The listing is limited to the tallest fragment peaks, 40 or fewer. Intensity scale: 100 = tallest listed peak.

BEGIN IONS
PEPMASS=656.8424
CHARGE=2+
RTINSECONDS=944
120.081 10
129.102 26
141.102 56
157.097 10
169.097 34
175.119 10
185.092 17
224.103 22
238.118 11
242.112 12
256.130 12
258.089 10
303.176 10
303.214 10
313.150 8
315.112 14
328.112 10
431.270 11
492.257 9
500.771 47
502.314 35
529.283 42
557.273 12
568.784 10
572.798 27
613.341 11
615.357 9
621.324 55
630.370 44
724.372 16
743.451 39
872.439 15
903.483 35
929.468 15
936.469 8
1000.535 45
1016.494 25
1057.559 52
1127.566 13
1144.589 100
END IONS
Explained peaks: 303.214 [y2 +RK] | 431.270 [y3 +Q] | 502.314 [y4 +A] | 630.370 [y5 +Q] | 743.451 [y6 +L] | 903.483 [y7 +C(+57.02)] | 1000.535 [y8 +P] | 500.771 [y8²⁺] | 1057.559 [y9 +G] | 529.283 [y9²⁺] | 1144.589 [y10 +S] | 572.798 [y10²⁺] | 621.324 [y11²⁺ +P] | 169.097 [b2 +AP] | 256.130 [b3 +S] | 313.150 [b4 +G] | 129.102 [y1-H2O] | 613.341 [y5-NH3] | 492.257 [y8-NH3²⁺] | 1127.566 [y10-NH3] | 238.118 [b3-H2O] | 141.102 [a2] | 157.097 [internal PS-CO] | 185.092 [internal PS] | 224.103 [internal PSG-H2O] | 242.112 [internal PSG] | 258.089 [internal PC(+57.02)] | 315.112 [internal GPC(+57.02)]
Potential peptides:
#1 APSGPC(+57.02)LQAQRK, probability 0.99
PTMs: carbamidomethylation on C6
Chemical formula: C54H93N19O17S
Calculated mass: 1311.6718 Da
Precursor mass error: -1.1 ppm
Bonds covered: 10 of 11
Neutral mass: 1311.670 Da

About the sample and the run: Conditions of this sample: run type: standard. Frag. method: HCD. Origin: chemical peptide synthesis.